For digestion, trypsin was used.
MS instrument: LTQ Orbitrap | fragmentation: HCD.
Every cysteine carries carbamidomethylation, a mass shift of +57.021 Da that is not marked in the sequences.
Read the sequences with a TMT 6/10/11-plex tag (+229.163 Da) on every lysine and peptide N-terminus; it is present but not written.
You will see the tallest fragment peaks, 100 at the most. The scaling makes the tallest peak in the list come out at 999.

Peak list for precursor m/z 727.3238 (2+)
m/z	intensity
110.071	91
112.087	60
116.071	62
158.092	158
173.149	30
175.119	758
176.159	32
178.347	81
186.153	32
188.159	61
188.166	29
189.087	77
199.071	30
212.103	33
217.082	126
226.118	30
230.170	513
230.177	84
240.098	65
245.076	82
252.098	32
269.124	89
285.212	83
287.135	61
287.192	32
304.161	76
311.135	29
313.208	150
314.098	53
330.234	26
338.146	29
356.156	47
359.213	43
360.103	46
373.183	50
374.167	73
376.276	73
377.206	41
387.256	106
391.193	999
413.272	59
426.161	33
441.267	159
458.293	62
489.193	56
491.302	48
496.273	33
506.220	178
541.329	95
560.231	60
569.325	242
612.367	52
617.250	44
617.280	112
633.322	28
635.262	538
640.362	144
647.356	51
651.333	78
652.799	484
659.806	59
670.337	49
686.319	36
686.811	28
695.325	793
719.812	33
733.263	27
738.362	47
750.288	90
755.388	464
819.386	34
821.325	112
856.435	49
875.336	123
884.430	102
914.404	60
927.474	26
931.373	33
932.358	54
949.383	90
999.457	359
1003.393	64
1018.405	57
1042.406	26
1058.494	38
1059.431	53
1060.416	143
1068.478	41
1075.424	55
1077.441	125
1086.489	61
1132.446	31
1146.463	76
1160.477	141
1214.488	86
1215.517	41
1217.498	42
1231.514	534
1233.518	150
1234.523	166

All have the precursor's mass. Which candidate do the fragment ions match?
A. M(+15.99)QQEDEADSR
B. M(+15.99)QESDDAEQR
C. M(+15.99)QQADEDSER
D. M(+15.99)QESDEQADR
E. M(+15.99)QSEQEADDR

Option C: M(+15.99)QQADEDSER.

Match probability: 99%
Marked peaks: 112.087 -> imm R-NH3, 158.092 -> y1-NH3, 175.119 -> y1, 230.170 -> intact tag, 287.135 -> y2-NH3, 304.161 -> y2, 360.103 -> internal-DED, 373.183 -> y3-H2O, 374.167 -> y3-NH3, 377.206 -> b1, 391.193 -> y3, 441.267 -> b2-CH4SO, 489.193 -> y4-NH3, 506.220 -> y4, 569.325 -> b3-CH4SO, 617.250 -> y5-H2O, 633.322 -> b3, 635.262 -> y5, 640.362 -> b4-CH4SO, 695.325 -> p-CH4SO²⁺, 733.263 -> y6-NH3, 750.288 -> y6, 755.388 -> b5-CH4SO, 819.386 -> b5, 821.325 -> y7, 884.430 -> b6-CH4SO, 931.373 -> y8-H2O, 932.358 -> y8-NH3, 949.383 -> y8, 999.457 -> b7-CH4SO, 1059.431 -> y9-H2O, 1060.416 -> y9-NH3, 1077.441 -> y9, 1086.489 -> b8-CH4SO